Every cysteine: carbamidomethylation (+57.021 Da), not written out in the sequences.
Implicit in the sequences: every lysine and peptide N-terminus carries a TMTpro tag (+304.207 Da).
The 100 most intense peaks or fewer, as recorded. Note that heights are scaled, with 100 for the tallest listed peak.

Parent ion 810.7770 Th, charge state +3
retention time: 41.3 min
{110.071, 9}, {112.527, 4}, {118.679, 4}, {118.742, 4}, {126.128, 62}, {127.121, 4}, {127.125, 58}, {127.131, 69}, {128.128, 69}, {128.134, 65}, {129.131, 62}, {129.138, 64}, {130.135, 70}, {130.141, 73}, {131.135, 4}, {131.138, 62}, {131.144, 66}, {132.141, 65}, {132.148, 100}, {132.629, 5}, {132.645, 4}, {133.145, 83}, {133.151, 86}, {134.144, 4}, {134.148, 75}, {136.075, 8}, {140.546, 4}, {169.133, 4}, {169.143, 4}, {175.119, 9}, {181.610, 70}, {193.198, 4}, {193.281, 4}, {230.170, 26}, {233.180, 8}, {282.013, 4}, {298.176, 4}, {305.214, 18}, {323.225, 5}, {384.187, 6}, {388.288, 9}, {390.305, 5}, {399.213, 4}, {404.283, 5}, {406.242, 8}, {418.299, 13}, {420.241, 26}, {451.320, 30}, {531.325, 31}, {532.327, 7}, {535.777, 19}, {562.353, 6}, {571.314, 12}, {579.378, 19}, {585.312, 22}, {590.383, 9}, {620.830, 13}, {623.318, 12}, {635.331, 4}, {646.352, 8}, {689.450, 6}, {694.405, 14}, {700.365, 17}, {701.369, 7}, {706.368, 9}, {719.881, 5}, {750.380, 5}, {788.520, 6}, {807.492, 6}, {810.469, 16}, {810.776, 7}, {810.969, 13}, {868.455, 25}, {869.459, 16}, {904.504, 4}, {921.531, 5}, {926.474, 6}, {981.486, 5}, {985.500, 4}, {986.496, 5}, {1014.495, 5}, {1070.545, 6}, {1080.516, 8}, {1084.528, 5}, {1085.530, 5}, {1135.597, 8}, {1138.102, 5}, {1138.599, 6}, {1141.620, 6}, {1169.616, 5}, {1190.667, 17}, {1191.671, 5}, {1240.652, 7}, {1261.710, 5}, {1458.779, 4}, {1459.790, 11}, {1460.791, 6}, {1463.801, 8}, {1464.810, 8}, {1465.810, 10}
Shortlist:
1. IW[Dioxidation]RDYVAPTANLDQK, probable
Molecular formula: C97[13C]14H174N24[15N]4O32 | Calculated monoisotopic mass: 2429.3200 Da | Precursor error: -4.5 ppm | Share of listed intensity explained: 72% | Backbone bonds with an ion: 10 of 14 | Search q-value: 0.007 | Residues whose order the peaks leave open: W2-Y5, P8-T9
Annotated peaks:
| m/z | ion |
|---|---|
| 126.128 | reporter ion |
| 127.121 | reporter ion |
| 127.125 | reporter ion |
| 127.131 | reporter ion |
| 128.128 | reporter ion |
| 128.134 | reporter ion |
| 129.131 | reporter ion |
| 129.138 | reporter ion |
| 130.135 | reporter ion |
| 130.141 | reporter ion |
| 131.135 | reporter ion |
| 131.138 | reporter ion |
| 131.144 | reporter ion |
| 132.141 | reporter ion |
| 132.148 | reporter ion |
| 133.145 | reporter ion |
| 133.151 | reporter ion |
| 134.144 | reporter ion |
| 134.148 | reporter ion |
| 136.075 | immonium Y |
| 305.214 | tag ion |
| 384.187 | internal PTAN |
| 390.305 | a1 |
| 418.299 | b1 |
| 451.320 | y1 |
| 535.777 | b5++ |
| 562.353 | y2-NH3 |
| 579.378 | y2 |
| 585.312 | b6++ |
| 620.830 | b7++ |
| 694.405 | y3 |
| 719.881 | b9++ |
| 807.492 | y4 |
| 810.776 | p+++ |
| 904.504 | y5-NH3 |
| 921.531 | y5 |
| 926.474 | b13++ |
| 981.486 | b14-H2O++ |
| 1070.545 | b5 |
| 1169.616 | b6 |
| 1190.667 | y8 |
| 1191.671 | y8 iso1 |
| 1240.652 | b7 |
| 1261.710 | y9 |

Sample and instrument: Sampled organism(s): Homo sapiens. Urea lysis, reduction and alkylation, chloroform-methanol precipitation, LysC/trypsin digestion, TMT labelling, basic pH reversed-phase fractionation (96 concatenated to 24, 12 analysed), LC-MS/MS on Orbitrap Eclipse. Experimental condition: material: Merkel cell carcinoma cells. Protein cleavage by trypsin. Instrument and fragmentation method: Orbitrap Eclipse, HCD.